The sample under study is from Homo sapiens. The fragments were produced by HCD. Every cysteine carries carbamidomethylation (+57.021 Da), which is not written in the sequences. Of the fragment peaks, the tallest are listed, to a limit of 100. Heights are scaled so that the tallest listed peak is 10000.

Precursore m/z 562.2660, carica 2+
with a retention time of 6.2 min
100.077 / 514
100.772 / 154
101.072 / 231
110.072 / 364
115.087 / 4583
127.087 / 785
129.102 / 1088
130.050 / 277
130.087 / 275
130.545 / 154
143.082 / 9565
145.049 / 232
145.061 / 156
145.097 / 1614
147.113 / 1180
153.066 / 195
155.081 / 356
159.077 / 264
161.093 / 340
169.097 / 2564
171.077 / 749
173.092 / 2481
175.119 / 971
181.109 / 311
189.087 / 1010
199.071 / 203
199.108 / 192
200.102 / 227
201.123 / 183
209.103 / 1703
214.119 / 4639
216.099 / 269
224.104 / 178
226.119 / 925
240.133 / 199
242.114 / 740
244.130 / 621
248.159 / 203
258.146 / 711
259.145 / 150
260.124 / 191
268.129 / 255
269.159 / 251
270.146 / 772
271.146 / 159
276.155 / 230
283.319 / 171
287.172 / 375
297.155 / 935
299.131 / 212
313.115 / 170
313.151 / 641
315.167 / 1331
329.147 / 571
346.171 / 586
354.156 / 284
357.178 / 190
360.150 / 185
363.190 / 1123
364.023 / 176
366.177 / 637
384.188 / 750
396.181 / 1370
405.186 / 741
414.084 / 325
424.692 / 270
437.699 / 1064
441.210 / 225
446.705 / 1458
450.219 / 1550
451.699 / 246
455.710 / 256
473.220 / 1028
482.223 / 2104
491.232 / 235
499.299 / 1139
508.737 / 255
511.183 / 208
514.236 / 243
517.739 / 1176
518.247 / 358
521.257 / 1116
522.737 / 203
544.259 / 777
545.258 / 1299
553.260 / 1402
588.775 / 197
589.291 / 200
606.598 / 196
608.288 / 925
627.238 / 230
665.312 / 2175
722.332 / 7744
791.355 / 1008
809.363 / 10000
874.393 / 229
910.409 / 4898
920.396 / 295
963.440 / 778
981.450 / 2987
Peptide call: AAATSGGSASSEK
Match confidence: 0.99
Elemental formula: C43H74N14O21
Calculated mass: 1122.5153 Da
Error: +1.9 ppm
Neutral mass: 1122.517 Da
Ion assignments:
m/z 115.087: a2
m/z 129.102: y1-H2O
m/z 130.087: y1-NH3
m/z 143.082: b2
m/z 145.061: int SG
m/z 145.097: int AT-CO
m/z 147.113: y1
m/z 155.081: int AT-H2O
m/z 159.077: int SA
m/z 161.093: int TS-CO
m/z 171.077: int TS-H2O
m/z 173.092: int AT
m/z 189.087: int TS
m/z 214.119: b3
m/z 216.099: int GSA
m/z 226.119: int AAT-H2O
m/z 242.114: int ATS-H2O
m/z 244.130: int AAT
m/z 258.146: y2-H2O
m/z 260.124: int ATS
m/z 276.155: y2
m/z 287.172: a4
m/z 297.155: b4-H2O
m/z 315.167: b4
m/z 363.190: y3
m/z 384.188: b5-H2O
m/z 396.181: y9-H2O 2+
m/z 405.186: y9 2+
m/z 441.210: b6-H2O
m/z 446.705: y10-H2O 2+
m/z 450.219: y4
m/z 455.710: y10 2+
m/z 482.223: y11-H2O 2+
m/z 491.232: y11 2+
m/z 517.739: y12-H2O 2+
m/z 521.257: y5
m/z 553.260: parent-H2O 2+
m/z 608.288: y6
m/z 665.312: y7
m/z 722.332: y8
m/z 791.355: y9-H2O
m/z 809.363: y9
m/z 910.409: y10
m/z 963.440: y11-H2O
m/z 981.450: y11